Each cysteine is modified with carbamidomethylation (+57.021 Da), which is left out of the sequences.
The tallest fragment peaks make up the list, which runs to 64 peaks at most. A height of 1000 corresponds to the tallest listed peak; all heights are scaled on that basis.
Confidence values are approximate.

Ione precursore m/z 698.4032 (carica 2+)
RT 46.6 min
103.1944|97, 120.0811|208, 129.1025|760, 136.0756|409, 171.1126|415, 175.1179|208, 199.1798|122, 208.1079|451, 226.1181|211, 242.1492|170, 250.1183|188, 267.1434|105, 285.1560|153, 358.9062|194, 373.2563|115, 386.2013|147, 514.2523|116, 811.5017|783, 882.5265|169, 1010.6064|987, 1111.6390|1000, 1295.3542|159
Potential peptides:
- (ac)-NKTGAAPIIDVVR, strong
Modified residues: acetylation on the N-terminus
Molecular formula: C61H106N18O19
Error: +2.6 ppm
Intensity explained: 53%
Backbone bonds with an ion: 6 of 12
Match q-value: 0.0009
Protein: Large ribosomal subunit protein uL15 (RPL27A, P46776)
Protein positions: 93-105
Precursor neutral mass: 1394.792 Da
Order not fixed by the main ion series: N1-K2, G4-A5, P7-D10
Fragment assignments:
  175.1179 y1
  267.1434 b2-H2O
  285.1560 b2
  373.2563 y3
  386.2013 b3
  514.2523 b5
  811.5017 y7
  882.5265 y8
  1010.6064 y10
  1111.6390 y11

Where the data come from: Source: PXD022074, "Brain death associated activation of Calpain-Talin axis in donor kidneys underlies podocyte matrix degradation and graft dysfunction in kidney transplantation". Sample organism: Homo sapiens. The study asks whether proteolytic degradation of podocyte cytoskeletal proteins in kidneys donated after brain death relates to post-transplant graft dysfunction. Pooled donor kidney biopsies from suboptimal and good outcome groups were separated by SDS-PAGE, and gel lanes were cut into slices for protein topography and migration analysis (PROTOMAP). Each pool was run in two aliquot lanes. Enzyme used for proteolysis: trypsin. Acquisition was done on Q Exactive HF.